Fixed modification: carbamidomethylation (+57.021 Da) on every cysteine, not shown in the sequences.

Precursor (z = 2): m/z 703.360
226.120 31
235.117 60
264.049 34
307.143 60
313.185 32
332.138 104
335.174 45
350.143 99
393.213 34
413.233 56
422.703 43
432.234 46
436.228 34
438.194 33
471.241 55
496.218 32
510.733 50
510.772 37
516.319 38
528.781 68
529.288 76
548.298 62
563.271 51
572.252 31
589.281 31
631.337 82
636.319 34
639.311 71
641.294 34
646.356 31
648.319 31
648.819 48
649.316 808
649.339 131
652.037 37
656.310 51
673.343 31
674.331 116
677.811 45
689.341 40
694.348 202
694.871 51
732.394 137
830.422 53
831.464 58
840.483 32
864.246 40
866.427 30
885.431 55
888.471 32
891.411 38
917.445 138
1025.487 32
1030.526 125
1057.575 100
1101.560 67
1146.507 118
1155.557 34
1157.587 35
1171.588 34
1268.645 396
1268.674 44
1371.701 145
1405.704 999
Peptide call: HPDPQVSEQQLK
Est. probability: 99%
Mods: none; Calculated monoisotopic mass: 1404.6997 Da; Bond coverage: 7 of 11; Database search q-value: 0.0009; Organism: Mus musculus; Precursor neutral mass: 1404.705 Da; Stretches of unproven order: P4-Q5, S7-E8, L11-K12
Labelled peaks:
mz,ion
1405.704,parent
1268.645,y11
694.348,parent-18^2
732.394,y6
1146.507,b10
674.331,b6
332.138,b3-18
350.143,b3
529.288,y9^2+i
528.781,y9^2
235.117,b2
831.464,y7
656.310,b6-18
516.319,y4
1171.588,y10
438.194,int PDPQ

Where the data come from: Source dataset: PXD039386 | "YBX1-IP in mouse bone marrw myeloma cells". The specimen is from Mus musculus. Sample conditions: material: bone marrow myeloma cells; treatment: immunoprecipitation with anti-YBX1 antibody; extract: YBX1 immunoprecipitate, in-gel trypsin digest. The proteins underwent trypsin digestion. MS2 spectra: CID, acquired on Q Exactive HF.